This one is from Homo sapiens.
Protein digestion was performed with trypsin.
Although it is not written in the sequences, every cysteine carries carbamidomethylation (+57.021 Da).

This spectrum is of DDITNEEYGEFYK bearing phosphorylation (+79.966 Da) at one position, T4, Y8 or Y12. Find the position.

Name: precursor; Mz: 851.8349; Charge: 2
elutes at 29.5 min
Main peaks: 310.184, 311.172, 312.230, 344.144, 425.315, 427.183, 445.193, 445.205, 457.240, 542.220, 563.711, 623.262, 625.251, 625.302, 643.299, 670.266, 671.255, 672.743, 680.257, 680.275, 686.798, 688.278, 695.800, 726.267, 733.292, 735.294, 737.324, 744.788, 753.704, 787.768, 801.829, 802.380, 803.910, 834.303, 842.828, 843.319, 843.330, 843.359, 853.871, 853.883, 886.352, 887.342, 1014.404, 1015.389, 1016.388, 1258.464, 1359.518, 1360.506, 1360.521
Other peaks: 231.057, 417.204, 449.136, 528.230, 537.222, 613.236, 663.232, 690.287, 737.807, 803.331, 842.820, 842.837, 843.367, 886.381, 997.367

Site: Y8. Peptide: DDITNEEY[Phospho]GEFYK. The ion evidence from b6 at 688.278, y6 at 886.352 and y9 at 1258.464 matches a modified Y8 and not a modification on T4. Supporting ion data: y3 at 457.240 and y5 at 643.299. Fit: Y8, not Y12.

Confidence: very high, 99%
Fragment annotation:
mz,ion
457.240,y3 +FYK
643.299,y5 +GE
886.352,y6 +Y[Phospho]
1015.389,y7 +E
1258.464,y9 +NE
1359.518,y10 +T
680.257,y10^2+
231.057,b2 +DD
344.144,b3 +I
445.193,b4 +T
688.278,b6 +NE
625.302,y5-H2O
997.367,y7-H2O
563.711,y8-H2O^2+
427.183,b4-H2O
542.220,b5-NH3
670.266,b6-H2O
671.255,b6-NH3
842.828,parent-H2O^2+
843.319,parent-NH3^2+
843.330,parent-H2O^2+ isotope
1360.521,y10 isotope